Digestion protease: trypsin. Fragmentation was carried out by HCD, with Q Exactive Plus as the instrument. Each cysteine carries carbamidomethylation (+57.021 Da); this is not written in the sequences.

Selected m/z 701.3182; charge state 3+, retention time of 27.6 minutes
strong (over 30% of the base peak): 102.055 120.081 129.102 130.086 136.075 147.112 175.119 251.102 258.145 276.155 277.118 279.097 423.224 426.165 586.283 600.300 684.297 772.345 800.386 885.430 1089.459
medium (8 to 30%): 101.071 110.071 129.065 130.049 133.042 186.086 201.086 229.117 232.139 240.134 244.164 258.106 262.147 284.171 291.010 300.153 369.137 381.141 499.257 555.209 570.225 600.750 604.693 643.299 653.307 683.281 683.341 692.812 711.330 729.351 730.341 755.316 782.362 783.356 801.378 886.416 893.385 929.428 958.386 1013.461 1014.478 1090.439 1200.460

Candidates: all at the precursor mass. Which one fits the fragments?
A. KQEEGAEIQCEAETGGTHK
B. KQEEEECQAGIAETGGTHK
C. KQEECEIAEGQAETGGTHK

Select A (KQEEGAEIQCEAETGGTHK).

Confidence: 0.99
Identified fragments:
- 101.071: Q immonium
- 102.055: E immonium
- 110.071: H immonium
- 120.081: b2-H2O^2+
- 129.102: y1-H2O
- 130.086: y1-NH3
- 133.042: C(cam) immonium
- 147.112: y1
- 240.134: b2-NH3
- 258.106: int. EGA
- 284.171: y2
- 499.257: y5
- 600.750: y11-NH3^2+
- 643.299: b6
- 729.351: y7
- 755.316: b7-NH3
- 772.345: b7
- 783.356: y8-NH3
- 800.386: y8
- 885.430: b8
- 929.428: y9
- 1089.459: y10